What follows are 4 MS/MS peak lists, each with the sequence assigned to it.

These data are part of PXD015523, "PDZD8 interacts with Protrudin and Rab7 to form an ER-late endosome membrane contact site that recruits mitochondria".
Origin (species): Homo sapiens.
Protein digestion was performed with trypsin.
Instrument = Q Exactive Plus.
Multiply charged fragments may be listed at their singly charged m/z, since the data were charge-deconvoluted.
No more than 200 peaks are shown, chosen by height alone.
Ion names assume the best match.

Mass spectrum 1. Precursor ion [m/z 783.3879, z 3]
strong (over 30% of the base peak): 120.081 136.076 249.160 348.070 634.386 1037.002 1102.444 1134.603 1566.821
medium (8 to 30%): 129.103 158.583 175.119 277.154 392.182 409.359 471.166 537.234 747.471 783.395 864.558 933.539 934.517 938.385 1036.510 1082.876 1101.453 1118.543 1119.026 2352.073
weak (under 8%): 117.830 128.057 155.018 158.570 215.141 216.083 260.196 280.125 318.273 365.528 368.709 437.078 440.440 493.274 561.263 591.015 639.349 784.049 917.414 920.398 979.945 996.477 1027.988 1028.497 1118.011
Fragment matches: 260.20 y2 +LK | 634.39 y5 +FQV | 747.47 y6 +L | 933.54 y8 +GE | 1134.60 y10 +SN | 1036.51 y18²⁺ | 1118.01 y19²⁺ +Y | 277.15 b2 +IY | 392.18 b3 +D | 938.39 b8 | 1101.45 b9 +Y | 129.10 y1-H2O | 1027.99 y18-NH3²⁺ | 920.40 b8-H2O | 249.16 a2 | 120.08 imm F | 136.08 imm Y | 1028.50 y18-NH3²⁺ 13C
Peptide candidates: {"IYDMDKDGYISNGELFQVLK": "90%"}
Modifications: none
Formula: C106H162N24O34S

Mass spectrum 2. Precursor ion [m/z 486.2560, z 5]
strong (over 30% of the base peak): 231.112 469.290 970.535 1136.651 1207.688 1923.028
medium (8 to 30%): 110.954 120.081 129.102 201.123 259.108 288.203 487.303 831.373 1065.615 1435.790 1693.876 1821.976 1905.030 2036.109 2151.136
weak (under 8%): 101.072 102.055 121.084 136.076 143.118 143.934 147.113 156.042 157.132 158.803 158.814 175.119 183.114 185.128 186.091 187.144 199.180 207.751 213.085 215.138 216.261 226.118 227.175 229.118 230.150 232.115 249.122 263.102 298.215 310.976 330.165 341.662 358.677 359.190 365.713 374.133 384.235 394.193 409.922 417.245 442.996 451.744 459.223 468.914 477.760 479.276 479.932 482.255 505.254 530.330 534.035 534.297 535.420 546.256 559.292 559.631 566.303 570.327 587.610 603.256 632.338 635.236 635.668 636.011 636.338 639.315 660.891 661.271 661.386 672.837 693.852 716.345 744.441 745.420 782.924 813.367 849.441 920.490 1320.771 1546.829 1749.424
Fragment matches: 175.12 y1 +R | 288.20 y2 +L | 417.25 y3 +E | 530.33 y4 +I | 1065.62 y8 | 1136.65 y9 +A | 1207.69 y10 +A | 1320.77 y11 +L | 660.89 y11²⁺ | 1435.79 y12 +D | 479.28 y12³⁺ | 782.92 y13²⁺ +E | 1693.88 y14 +E | 1821.98 y15 +K | 1923.03 y16 +T | 2036.11 y17 +L | 2151.14 y18 +D | 1546.83 y13-H2O | 1905.03 y16-H2O | 259.11 b2-H2O | 374.13 b3-H2O | 102.06 a1 | 249.12 a2 | 157.13 internal LA-CO | 185.13 internal LA | 187.14 internal LT-CO | 201.12 internal DL-CO | 215.14 internal LT | 229.12 internal DL | 230.15 internal TK | 263.10 internal FD | 330.17 internal DLT | 359.19 internal TKE | 120.08 imm F | 121.08 imm F 13C
Peptide candidates: {"EFDLTKEEDLAALRHEIELR": "99%"}
Modifications: none
Formula: C106H171N29O36
Protein: Dynamin-like GTPase OPA1, mitochondrial (OPA1, O60313)

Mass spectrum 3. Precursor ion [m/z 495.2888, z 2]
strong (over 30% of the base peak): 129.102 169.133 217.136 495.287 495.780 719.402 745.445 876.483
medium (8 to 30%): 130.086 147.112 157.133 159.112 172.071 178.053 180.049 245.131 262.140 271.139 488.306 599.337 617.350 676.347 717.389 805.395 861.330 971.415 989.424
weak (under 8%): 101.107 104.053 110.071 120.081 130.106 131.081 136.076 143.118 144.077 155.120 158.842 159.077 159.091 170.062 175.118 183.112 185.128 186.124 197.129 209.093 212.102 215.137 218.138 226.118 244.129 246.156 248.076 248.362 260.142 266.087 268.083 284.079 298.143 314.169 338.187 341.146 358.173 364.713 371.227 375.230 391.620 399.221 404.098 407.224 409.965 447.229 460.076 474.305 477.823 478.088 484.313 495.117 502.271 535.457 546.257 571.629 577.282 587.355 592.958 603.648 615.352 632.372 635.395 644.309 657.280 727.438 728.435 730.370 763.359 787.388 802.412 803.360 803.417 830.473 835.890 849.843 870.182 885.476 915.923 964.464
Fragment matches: 147.11 y1 +K | 262.14 y2 +D | 488.31 y4 +IL | 617.35 y5 +E | 745.45 y6 +K | 876.48 y7 +M | 245.13 b2 +LM | 502.27 b4 +KE | 615.35 b5 +I | 728.44 b6 +L | 129.10 y1-H2O | 130.09 y1-NH3 | 244.13 y2-H2O | 599.34 y5-H2O | 727.44 y6-H2O | 364.71 y6-NH3²⁺ | 217.14 a2 | 587.36 a5 | 495.29 parent²⁺ | 260.14 internal MK | 371.23 internal KEI | 484.31 internal KEIL | 101.11 imm K | 104.05 imm M | 130.11 y1-H2O 13C | 218.14 a2 13C
Peptide candidates: {"LMKEILDK": "99%"}
Modifications: none
Formula: C44H80N10O13S

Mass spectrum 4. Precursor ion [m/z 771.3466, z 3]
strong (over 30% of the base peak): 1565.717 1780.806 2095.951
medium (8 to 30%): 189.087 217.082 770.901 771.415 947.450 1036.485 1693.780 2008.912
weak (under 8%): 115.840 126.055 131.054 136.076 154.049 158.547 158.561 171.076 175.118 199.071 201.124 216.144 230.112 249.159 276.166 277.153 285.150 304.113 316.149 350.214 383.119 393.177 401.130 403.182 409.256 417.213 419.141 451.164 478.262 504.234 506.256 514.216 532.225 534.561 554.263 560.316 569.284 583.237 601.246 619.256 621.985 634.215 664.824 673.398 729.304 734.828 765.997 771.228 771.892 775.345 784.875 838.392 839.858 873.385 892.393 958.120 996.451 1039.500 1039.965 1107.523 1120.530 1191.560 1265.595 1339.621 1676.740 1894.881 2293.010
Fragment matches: 175.12 y1 +R | 569.28 y10²⁺ | 1339.62 y12 +SD | 1565.72 y14 +PE | 1693.78 y15 +Q | 1780.81 y16 +S | 947.45 y17²⁺ +L | 2008.91 y18 +D | 2095.95 y19 +S | 217.08 b2 +SE | 304.11 b3 +S | 419.14 b4 +D | 532.23 b5 +L | 619.26 b6 +S | 1120.53 y10-NH3 | 1676.74 y15-NH3 | 838.39 y15-H2O²⁺ | 996.45 y18-NH3²⁺ | 1039.97 y19-NH3²⁺ | 199.07 b2-H2O | 401.13 b4-H2O | 514.22 b5-H2O | 601.25 b6-H2O | 729.30 b7-H2O | 189.09 a2 | 201.12 internal LS | 316.15 internal SDL | 403.18 internal SDLS | 136.08 imm Y
Peptide candidates: {"SESDLSQPESDEEGYALSGRR": "90%"}
Modifications: none
Formula: C93H146N28O41
Protein: Probable E3 ubiquitin-protein ligase HERC1 (HERC1, Q15751)